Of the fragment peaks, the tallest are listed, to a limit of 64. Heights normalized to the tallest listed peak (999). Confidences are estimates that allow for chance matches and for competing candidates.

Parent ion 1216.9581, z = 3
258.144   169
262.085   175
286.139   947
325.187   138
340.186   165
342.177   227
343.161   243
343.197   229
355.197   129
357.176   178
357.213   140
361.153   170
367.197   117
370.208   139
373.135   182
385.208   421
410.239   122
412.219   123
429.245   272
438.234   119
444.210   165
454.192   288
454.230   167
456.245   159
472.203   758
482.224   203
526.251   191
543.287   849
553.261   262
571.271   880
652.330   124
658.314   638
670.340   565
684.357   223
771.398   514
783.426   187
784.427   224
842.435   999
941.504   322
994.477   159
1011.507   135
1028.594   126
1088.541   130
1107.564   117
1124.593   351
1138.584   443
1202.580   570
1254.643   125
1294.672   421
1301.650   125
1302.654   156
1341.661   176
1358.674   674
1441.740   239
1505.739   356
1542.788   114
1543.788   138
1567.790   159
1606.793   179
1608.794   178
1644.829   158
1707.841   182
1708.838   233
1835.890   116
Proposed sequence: DAVGEVVLNNLFSLTQLQTTFGVNM[Oxidation]VALDNGQPK
ID confidence: 99%
Mods: oxidation on M25
Elemental formula: C160H258N42O53S
Error: +0.5 ppm
Bonds covered: 21 of 33
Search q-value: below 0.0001
Source protein: DNA gyrase subunit A (gyrA, B6EN41)
Protein positions: 315-348
Species: Aliivibrio salmonicida
Observed mass: 3647.852 Da
Order not shown by the fragments: D1-V3, F12-L17, F21-G22, G31-K34
Fragment annotation:
842.44  y8
286.14  b3
571.27  b6
543.29  y5
472.20  b5
658.31  y6
1202.58  y11
670.34  b7
771.40  y7
1138.58  y11-64
385.21  internal VGEV
1294.67  y13-64
1505.74  y14
1124.59  b11
941.50  y9
454.19  b5-18
429.25  y4
553.26  b6-18
343.16  b4
1441.74  y14-64
1708.84  y16 isotope
343.20  internal LTQ
342.18  internal LNN
783.43  b8
1707.84  y16
1606.79  y15
357.18  internal AVGE
1341.66  b13-17
262.09  internal NM[Oxidation]
361.15  internal VNM[Oxidation]
258.14  a3
444.21  a5
994.48  b10-17
1302.65  y12 isotope
370.21  internal QLQ
325.19  internal LTQ-18
1543.79  y15-64 isotope
1011.51  b10
1088.54  y10
355.20  y3-17
1301.65  y12
1254.64  b12-17
652.33  b7-18
412.22  y4-17
1107.56  b11-17
1835.89  y17
1542.79  y15-64

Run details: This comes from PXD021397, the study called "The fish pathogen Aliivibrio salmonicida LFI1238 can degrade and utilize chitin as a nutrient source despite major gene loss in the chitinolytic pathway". Organism: Aliivibrio salmonicida LFI1238. Sample conditions: strain: LFI1238; medium: minimal medium with 1% beta-chitin as sole carbon source; time: mid-exponential phase. The digestion used trypsin. Fragmentation: HCD; instrument: Q Exactive.